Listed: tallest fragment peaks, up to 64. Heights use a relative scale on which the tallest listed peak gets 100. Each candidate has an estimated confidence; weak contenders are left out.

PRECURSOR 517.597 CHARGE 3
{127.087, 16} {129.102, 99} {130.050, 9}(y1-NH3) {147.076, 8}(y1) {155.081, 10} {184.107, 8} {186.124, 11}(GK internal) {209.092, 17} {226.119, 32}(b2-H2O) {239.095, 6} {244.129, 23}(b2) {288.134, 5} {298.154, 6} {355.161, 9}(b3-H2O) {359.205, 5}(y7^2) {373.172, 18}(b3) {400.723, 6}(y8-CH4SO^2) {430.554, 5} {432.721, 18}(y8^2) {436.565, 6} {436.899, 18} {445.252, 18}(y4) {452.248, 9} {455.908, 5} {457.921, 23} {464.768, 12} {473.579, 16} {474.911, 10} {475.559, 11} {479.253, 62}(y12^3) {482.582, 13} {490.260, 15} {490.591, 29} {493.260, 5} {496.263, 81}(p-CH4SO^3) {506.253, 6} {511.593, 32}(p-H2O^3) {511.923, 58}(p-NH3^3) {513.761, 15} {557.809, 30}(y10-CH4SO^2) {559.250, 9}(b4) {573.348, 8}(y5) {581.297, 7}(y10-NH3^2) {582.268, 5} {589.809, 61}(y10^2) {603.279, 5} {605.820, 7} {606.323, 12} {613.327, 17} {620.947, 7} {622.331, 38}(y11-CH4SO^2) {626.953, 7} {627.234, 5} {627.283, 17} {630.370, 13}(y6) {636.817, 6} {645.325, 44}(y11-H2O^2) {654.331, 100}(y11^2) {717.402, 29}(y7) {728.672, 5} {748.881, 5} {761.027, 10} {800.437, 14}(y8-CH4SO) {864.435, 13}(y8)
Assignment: DKEWKM(+15.99)SGKARAQ
Posterior probability: 99%
Modifications: oxidation on M6
Molecular formula: C65H107N21O21S
Explained intensity: 62%
Bond coverage: 10 of 12
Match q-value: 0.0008

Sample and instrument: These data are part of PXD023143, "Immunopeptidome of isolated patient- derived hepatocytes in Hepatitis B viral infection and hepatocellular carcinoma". The sample derives from Homo sapiens. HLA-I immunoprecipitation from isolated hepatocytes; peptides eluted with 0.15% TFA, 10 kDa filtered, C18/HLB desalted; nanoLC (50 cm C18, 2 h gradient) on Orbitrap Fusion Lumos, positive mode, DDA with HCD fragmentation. Enzyme: none (no digestion step). For these measurements the instrument was Orbitrap Fusion Lumos and fragmentation was done by HCD.